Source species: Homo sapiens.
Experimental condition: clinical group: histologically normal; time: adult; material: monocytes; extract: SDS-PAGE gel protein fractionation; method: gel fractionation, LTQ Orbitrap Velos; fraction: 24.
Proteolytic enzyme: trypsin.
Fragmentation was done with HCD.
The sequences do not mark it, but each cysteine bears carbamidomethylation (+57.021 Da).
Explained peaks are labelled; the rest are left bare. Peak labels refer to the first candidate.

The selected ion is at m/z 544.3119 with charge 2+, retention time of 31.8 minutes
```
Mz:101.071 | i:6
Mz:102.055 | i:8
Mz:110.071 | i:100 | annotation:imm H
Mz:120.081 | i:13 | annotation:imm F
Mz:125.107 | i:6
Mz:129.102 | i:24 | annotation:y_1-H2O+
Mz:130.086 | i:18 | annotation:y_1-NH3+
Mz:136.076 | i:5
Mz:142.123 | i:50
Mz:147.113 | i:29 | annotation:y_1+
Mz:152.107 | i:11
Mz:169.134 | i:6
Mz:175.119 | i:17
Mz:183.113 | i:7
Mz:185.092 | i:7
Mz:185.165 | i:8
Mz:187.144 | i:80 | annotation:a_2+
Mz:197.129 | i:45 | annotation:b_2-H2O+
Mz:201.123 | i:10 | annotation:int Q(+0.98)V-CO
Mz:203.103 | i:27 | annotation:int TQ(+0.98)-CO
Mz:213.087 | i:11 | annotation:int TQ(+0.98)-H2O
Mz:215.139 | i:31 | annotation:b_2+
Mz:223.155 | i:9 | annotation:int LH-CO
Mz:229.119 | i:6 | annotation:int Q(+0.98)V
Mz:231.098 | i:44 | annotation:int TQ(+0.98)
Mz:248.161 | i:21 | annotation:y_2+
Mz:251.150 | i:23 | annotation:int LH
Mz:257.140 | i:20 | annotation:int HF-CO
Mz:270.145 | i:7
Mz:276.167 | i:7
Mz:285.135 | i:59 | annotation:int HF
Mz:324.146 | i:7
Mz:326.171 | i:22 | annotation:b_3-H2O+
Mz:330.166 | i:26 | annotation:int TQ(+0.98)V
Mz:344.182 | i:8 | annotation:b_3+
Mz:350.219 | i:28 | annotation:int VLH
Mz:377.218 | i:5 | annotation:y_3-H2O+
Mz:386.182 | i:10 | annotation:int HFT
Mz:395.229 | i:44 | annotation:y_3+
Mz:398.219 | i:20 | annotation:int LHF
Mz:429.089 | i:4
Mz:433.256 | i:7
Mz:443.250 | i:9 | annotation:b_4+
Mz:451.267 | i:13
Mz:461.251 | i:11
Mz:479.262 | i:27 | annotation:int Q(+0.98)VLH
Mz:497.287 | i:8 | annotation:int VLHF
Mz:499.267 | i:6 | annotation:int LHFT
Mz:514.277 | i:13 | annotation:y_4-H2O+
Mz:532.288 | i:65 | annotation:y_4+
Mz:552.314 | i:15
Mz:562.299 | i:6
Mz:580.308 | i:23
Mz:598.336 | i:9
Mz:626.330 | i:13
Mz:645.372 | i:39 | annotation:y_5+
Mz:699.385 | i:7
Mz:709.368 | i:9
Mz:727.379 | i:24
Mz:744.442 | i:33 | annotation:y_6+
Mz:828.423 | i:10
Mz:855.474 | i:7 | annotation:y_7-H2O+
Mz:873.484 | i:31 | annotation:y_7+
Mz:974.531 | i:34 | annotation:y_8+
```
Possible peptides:
- ITQ(+0.98)VLHFTK, very strong, 99%
Mods: deamidation on Q3; Elemental formula: C51H82N12O14; Error: +1.7 ppm; Intensity explained: 77%